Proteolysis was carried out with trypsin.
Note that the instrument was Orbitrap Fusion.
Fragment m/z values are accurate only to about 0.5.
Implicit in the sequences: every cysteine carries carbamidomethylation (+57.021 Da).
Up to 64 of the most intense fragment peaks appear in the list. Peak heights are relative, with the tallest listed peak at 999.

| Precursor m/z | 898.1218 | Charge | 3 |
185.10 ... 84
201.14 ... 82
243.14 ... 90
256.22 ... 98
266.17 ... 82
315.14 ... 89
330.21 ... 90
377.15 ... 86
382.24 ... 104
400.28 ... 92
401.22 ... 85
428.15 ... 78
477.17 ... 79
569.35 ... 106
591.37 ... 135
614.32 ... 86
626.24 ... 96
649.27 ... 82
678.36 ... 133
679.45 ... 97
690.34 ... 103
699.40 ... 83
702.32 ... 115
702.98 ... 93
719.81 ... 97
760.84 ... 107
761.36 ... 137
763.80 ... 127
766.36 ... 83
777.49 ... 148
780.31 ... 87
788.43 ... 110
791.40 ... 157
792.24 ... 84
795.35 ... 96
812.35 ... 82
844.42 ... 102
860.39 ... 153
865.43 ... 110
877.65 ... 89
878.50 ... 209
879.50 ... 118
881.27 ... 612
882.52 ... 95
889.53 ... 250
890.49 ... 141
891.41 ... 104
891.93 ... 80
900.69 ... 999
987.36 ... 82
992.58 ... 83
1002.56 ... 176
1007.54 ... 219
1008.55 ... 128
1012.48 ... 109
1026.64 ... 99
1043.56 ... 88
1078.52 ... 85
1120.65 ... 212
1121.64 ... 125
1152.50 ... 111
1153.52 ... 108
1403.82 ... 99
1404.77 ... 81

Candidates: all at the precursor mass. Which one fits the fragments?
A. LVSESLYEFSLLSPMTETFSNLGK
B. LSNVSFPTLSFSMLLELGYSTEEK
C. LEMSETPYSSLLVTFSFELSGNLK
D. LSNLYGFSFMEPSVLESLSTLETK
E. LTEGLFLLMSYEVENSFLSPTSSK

D, i.e. LSNLYGFSFMEPSVLESLSTLETK.

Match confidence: 99%
Assigned peaks: 1007.54 (y9), 1120.65 (y10), 878.50 (y8), 791.40 (y7), 591.37 (y5 or b5), 678.36 (y6), 1008.55 (y9 isotope), 1121.64 (y10 isotope), 879.50 (y8 isotope), 702.32 (y13++), 865.43 (b8-NH3), 1012.48 (b9-NH3), 1403.82 (y13), 795.35 (b7), 400.28 (a4), 315.14 (b3), 377.15 (y3), 792.24 (y7 isotope), 201.14 (b2), 1404.77 (y13 isotope), 891.93 (p-H2O+++), 428.15 (b4)